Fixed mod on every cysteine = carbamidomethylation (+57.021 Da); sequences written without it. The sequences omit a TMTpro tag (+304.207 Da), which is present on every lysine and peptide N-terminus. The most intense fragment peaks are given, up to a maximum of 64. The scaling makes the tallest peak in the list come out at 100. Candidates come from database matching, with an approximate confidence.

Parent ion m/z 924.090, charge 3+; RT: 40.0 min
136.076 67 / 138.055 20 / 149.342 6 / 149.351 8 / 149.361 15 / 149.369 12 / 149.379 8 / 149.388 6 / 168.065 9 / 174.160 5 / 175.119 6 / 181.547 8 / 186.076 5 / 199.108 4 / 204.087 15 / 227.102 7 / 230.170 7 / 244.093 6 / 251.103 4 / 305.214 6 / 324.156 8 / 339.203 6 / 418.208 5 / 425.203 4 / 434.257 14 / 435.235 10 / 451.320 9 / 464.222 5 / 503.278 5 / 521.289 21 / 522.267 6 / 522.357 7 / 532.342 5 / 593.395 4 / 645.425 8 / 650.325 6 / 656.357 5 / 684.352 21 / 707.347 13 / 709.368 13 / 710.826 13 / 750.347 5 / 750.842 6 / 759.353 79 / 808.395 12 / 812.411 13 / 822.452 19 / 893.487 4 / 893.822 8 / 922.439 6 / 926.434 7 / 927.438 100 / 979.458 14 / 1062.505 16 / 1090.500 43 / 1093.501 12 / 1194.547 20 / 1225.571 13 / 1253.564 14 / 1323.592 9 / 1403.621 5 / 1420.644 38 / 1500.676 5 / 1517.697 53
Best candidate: ESYQDYYPPETNGNTGGASPYR
Assignment confidence: confident
Modified residues: only the fixed ones
Backbone bonds with an ion: 19 of 21
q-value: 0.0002
Taxon: Mus musculus
Order taken from the database: G17-A18, P20-Y21
Identified fragments: 927.438 b5 | 759.353 y15++ | 136.076 immonium Y | 1517.697 y15 | 1090.500 b6 | 1420.644 y14 | 521.289 b2 | 684.352 b3 | 1194.547 y12 | 1062.505 a6 | 1253.564 b7 | 434.257 b1 | 979.458 y10 | 710.826 y14++ | 812.411 b4 | 1225.571 a7 | 707.347 y7 | 1093.501 y11 | 808.395 y8 | 435.235 y3 | 1323.592 y13 | 324.156 int PPE | 227.102 int PE | 244.093 int QD | 650.325 y6 | 750.842 y15-NH3++ | 522.267 y4 | 922.439 y9 | 175.119 y1 | 305.214 intact tag | 1500.676 y15-NH3 | 418.208 y3-NH3 | 750.347 y15-H2O++ | 1403.621 y14-NH3 | 656.357 a3 | 503.278 b2-H2O | 251.103 int SY | 199.108 int PE-CO | 425.203 int PPET

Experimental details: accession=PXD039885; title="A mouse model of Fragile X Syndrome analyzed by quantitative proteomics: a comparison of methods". The biological material was derived from Mus musculus. Sample conditions: material: cerebellum; tmt mix: wild type and Fmr1 knockout. The proteins had been digested by trypsin. For these measurements the instrument was Orbitrap Eclipse and fragmentation was done by HCD.